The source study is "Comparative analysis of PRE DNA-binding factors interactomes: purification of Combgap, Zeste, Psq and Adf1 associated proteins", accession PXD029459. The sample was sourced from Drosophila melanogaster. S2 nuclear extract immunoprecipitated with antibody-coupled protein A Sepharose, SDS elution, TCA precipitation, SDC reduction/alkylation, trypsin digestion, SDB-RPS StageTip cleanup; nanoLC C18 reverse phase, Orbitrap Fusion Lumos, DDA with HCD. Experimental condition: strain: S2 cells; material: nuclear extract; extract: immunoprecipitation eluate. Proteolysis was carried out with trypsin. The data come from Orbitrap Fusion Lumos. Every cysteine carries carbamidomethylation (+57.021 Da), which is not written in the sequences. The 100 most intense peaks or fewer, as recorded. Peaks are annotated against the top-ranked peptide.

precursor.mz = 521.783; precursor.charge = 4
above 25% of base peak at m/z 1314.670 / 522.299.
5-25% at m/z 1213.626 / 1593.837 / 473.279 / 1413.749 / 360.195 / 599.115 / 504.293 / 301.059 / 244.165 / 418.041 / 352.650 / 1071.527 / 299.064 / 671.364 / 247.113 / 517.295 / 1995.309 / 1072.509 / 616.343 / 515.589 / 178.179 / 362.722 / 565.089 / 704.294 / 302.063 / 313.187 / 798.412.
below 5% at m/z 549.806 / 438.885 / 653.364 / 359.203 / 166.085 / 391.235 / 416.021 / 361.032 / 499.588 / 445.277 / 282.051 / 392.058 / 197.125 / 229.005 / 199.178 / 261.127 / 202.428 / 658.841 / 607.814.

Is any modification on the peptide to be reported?
Reportable modification: yes; oxidation on M2.

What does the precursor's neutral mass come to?
(m/z − 1.00728) × 4 = 2083.103 Da.

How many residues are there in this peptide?
18 residues long.

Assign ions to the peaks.
244.165: y2
391.235: y3
549.806: y9^2+
1213.626: y10
1314.670: y11
1413.749: y12
247.113: b2
360.195: b3
473.279: b4
1593.837: y14-18
653.364: b6-18
261.127: int. M(ox)I

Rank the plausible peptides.
* VM(ox)ILPTVTDEEAHKLFPK, probability 0.99

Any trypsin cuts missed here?
1; cleavage was missed after K14.

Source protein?
1-Cys peroxiredoxin (Prx6b, Q9GPQ1), residues 183 to 200.

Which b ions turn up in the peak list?
b2, b3 and b4.

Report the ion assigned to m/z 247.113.
The ion observed at m/z 247.113 is b2. It represents the first 2 residues (VM), charge 1+.